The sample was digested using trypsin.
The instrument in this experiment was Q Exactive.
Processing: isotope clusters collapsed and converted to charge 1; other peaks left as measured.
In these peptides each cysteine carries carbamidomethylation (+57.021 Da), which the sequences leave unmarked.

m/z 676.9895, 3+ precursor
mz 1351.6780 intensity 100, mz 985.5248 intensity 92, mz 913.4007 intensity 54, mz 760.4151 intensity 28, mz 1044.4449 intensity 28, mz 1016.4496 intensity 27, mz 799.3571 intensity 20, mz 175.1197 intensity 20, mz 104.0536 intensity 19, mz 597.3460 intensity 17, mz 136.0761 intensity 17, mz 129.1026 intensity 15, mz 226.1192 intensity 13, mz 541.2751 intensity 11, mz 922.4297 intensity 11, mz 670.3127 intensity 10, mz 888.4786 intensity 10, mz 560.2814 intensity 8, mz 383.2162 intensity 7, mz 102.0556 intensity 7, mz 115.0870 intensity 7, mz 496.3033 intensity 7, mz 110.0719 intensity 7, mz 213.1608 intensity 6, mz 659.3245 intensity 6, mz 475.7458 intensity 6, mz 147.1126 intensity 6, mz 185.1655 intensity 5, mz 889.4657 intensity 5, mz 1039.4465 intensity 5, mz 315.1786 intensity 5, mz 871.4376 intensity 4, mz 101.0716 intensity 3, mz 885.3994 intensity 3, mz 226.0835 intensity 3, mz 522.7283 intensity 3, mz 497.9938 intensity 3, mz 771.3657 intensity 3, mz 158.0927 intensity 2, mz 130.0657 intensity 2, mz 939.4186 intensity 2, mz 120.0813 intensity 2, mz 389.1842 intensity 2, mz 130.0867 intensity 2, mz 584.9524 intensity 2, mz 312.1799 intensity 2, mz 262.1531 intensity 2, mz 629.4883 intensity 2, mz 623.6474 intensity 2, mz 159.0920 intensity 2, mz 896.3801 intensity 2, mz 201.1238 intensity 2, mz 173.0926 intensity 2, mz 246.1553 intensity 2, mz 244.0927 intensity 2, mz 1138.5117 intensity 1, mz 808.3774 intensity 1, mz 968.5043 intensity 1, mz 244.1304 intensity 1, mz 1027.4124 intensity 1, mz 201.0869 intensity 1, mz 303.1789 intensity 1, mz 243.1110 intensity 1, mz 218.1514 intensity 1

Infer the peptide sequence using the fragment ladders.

Precursor m/z = 676.9895, charge = 3+, neutral mass = 2027.947 Da.

The y series goes from the C-terminus, and its starting value is water plus a proton (19.018):
y1 175.1197: +156.1019 = R
y2 312.1799: +137.0602 = H
y3 383.2162: +71.0363 = A
y4 496.3033: +113.0871 = L/I
y5 597.3460: +101.0427 = T
y6 760.4151: +163.0691 = Y
y7 888.4786: +128.0635 = Q
y8 985.5248: +97.0462 = P
How far from the last y ion to MH+? 1043.43 = a gap of unknown composition

Reading from the N-terminal end, the b series starts at a proton (1.007):
b 315.1786: +314.1713 = tentatively K + W, order unknown
b 541.2751: +226.0965 = tentatively E + P, order unknown
b 670.3127: +129.0376 = E
b 799.3571: +129.0444 = E
b 913.4007: +114.0436 = N
b 1044.4449: +131.0442 = M

Combined: <gap 314.1713><gap 226.0965>EENMPQYTLAHR. These steps give only the mass of each gap. Mass does not tell L from I, so L stands for either.

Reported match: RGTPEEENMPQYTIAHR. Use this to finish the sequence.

314.1713 Da is RGT, whose residues add up to 314.170.
226.0965 Da is PE, whose residues add up to 226.095.
Calculated mass 2027.948 Da; observed 2027.947 Da.

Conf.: 0.99
Assignments: Imm-Q 101.0716; Imm-E 102.0556; Imm-M 104.0536; Imm-H 110.0719; Imm-Y 136.0761; b3++ 158.0927; y1 175.1197; int. EN-H2O 226.0835; int. PQ 226.1192; int. EN 244.0927; y2 312.1799; b3 315.1786; y3 383.2162; int. PQY 389.1842; y4 496.3033; b9++ 522.7283; b5 541.2751; y5 597.3460; b6 670.3127; y6 760.4151; a7 771.3657; b7 799.3571; y7-NH3 871.4376; y7 888.4786; b8-NH3 896.3801; b8 913.4007; y8-NH3 968.5043; y8 985.5248; a9 1016.4496; b9-NH3 1027.4124; b9 1044.4449